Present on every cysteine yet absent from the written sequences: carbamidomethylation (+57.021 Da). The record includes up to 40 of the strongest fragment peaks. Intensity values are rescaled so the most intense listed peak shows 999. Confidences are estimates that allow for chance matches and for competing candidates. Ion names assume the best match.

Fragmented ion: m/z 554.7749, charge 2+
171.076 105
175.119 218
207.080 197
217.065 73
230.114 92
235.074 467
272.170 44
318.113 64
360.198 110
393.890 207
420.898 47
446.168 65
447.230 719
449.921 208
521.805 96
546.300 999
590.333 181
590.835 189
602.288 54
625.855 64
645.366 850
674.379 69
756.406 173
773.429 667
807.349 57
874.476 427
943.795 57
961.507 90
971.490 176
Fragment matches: 175.119 y1; 360.198 y4; 447.230 y5; 546.300 y6; 645.366 y7; 773.429 y8; 874.476 y9; 961.507 y10; 235.074 b2; 756.406 y8-NH3; 171.076 b2-CH4SO; 217.065 b2-H2O; 318.113 b3-H2O; 446.168 b4-H2O; 207.080 a2; 230.114 internal TQ
ID: M[Oxidation]STQVVSGGAR
Reliability: secure, 99%
Molecular formula: C43H77N15O17S
Error: +0.9 ppm
Matched intensity: 79%
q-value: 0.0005
Protein match: Alpha-2-HS-glycoprotein 2 (ahsg2, A0A1S3R078)
Precursor neutral mass: 1107.535 Da
Order not fixed by the main ion series: G8-A10

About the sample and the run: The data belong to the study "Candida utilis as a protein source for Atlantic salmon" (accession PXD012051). Sample: Salmo salar. Sample details: material: blood plasma. The protease used was trypsin. Source instrument: Q Exactive.